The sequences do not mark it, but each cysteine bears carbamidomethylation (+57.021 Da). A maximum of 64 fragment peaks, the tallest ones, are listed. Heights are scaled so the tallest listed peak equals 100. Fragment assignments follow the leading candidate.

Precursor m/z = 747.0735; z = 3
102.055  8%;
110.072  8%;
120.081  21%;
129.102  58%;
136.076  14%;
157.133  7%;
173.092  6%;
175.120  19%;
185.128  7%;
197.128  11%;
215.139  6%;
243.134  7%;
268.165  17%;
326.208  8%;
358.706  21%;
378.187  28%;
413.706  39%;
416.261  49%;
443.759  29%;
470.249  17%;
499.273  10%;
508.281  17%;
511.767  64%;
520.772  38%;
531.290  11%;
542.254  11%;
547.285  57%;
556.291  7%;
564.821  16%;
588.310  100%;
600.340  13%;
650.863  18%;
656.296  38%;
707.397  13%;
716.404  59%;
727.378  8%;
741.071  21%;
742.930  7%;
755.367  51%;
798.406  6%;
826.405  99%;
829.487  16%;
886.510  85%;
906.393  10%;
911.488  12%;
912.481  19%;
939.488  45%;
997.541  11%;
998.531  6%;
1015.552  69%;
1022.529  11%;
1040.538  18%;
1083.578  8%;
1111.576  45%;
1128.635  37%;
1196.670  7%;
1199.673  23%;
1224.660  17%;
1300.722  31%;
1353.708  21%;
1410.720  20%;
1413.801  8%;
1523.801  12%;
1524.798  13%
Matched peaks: y1+ 175.120, y4+ 416.261, y5+ 531.290, y6+ 588.310, y7+ 716.404, y7++ 358.706, y8+ 829.487, y9+ 886.510, y9++ 443.759, y10+ 1015.552, y10++ 508.281, y11+ 1128.635, y11++ 564.821, y12+ 1199.673, y12++ 600.340, y13+ 1300.722, y13++ 650.863, y14+ 1413.801, y15++ 742.930, b4+ 542.254, b5+ 656.296, b6+ 755.367, b6++ 378.187, b7+ 826.405, b7++ 413.706, b8+ 939.488, b8++ 470.249, b9+ 1040.538, b9++ 520.772, b10+ 1111.576, b10++ 556.291, b11+ 1224.660, b12+ 1353.708, b13+ 1410.720, b14+ 1523.801, b17++ 912.481, y10-H2O+ 997.541, y10-NH3+ 998.531, y10-H2O++ 499.273, b9-H2O+ 1022.529, b9-H2O++ 511.767, b10-H2O++ 547.285, a6+ 727.378, a7+ 798.406, a8+ 911.488, a10+ 1083.578, a11+ 1196.670, precursor-H2O+++ 741.071, int AI-CO 157.133, int TA 173.092, int AI 185.128, int IT-H2O 197.128, int IT 215.139, int LE 243.134, immonium E 102.055, b14+ iso1 1524.798
Interpretation: (fo)-REVENVAITALEGLKGDLAGR
Assignment confidence: toss-up, 60%

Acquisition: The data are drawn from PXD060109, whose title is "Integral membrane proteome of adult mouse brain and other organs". Sample from Mus musculus. Sample details: genotype: wild type; material: heart; extract: integral membrane fraction (carbonate-extracted); time: adult. Protease: trypsin.